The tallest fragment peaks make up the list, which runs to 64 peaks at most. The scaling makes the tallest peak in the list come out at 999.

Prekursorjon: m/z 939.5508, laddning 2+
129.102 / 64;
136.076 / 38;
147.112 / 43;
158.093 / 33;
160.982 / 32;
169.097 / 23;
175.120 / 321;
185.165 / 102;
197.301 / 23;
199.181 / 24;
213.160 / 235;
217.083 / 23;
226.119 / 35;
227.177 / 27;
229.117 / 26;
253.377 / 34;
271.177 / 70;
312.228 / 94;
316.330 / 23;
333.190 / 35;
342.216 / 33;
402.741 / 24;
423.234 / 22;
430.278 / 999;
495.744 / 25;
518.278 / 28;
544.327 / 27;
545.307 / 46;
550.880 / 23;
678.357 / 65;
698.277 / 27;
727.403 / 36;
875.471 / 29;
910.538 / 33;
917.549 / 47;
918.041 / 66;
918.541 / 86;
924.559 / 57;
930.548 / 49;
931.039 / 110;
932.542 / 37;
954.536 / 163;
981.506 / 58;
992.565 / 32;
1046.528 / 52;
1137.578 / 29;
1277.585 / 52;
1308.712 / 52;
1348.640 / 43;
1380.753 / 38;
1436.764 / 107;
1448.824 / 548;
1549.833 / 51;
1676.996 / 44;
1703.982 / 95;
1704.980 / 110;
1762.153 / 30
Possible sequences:
1. VLVLGATNRPQALDAALR	probable, 90%
Chemical formula: C82H144N26O24; Monoisotopic mass: 1877.0847 Da; Share of listed intensity explained: 72%; Bonds covered: 7 of 17; Source protein: ATPase family gene 2 protein homolog A (Afg2a, Q3UMC0); Position in protein: 493-510; Protein's organism: Mus musculus; Stretches of unproven order: V1-L2, G5-R9, P10-L13, A15-L17
Peak labels: 175.12 y1, 430.28 y4, 545.31 y5, 954.54 y9, 727.40 y14²⁺, 213.16 b2, 312.23 b3, 924.56 b9, 1448.82 b14, 1703.98 b17, 158.09 y1-NH3, 271.18 y2-NH3, 342.22 y3-NH3, 1308.71 y12-NH3, 1436.76 y14-NH3, 1549.83 y15-NH3, 185.17 a2, 930.55 p-H2O²⁺, 931.04 p-NH3²⁺, 226.12 internal-PQ, 229.12 internal-LD, 1704.98 b17 isotope

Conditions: The sample is from Mus musculus. Protease: trypsin. The peptide ions were fragmented by HCD; the mass spectrometer was Q Exactive Plus.